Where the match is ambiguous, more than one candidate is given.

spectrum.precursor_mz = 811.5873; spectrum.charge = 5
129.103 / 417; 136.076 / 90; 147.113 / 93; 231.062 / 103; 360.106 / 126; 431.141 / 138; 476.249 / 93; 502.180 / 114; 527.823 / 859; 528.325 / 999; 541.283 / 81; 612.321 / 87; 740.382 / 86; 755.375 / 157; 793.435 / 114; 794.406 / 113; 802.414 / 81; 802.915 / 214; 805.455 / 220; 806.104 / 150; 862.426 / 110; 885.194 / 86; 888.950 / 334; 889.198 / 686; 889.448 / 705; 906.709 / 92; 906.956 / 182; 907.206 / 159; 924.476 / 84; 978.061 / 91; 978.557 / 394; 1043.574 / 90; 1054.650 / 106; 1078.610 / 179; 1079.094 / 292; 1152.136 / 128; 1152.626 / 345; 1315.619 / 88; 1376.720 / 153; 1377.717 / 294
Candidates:
1. N[Deamidated]DEAAPLELRGPNYPNYAMNVGHQGEYAGIAQAAHSAR (0.60)
Precursor neutral mass: 4052.900 Da
Labelled peaks: 431.141 is b4, 360.106 is b3, 502.180 is b5, 862.426 is y17++, 231.062 is b2, 136.076 is imm Y, 612.321 is y6, 740.382 is y7, 541.283 is y5

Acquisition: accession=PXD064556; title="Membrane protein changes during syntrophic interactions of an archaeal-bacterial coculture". Species in the dataset: Nitratidesulfovibrio vulgaris str. Hildenborough and Methanococcus maripaludis S2. The sample: treatment: monoculture; material: whole cells; medium: CCMA medium, anaerobic, 37 °C; time: stationary phase. For digestion, trypsin was used. The instrument was Orbitrap Exploris 480, and the fragmentation method was HCD.